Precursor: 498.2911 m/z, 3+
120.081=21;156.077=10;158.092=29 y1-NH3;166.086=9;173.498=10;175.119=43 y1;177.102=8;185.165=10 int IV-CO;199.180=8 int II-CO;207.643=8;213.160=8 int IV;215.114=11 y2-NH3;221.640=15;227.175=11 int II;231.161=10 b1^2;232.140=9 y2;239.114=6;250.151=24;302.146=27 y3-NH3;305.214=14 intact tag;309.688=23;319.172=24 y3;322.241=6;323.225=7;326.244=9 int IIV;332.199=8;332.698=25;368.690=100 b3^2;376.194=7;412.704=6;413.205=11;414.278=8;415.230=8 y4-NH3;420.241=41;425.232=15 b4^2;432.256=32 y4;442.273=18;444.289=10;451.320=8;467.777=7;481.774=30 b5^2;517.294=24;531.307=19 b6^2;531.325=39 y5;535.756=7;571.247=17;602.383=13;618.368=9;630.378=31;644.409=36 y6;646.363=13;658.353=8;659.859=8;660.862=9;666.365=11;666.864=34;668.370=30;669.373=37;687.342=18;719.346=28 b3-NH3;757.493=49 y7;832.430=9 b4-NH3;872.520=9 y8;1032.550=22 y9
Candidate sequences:
  (tmtpro)-RC(cam)DIIVISGR [99%]
Backbone bonds with an ion: 9 of 9 | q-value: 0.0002 | From protein: Vigilin (Hdlbp, Q9Z1A6) | Location: 947-956 | Observed mass: 1491.851 Da | Order not fixed by the main ion series: none

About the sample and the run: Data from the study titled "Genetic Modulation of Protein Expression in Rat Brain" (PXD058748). Sample species: Rattus norvegicus. Sample conditions: material: whole brain. Protein digestion was performed with trypsin. Measured on Orbitrap Fusion (HCD).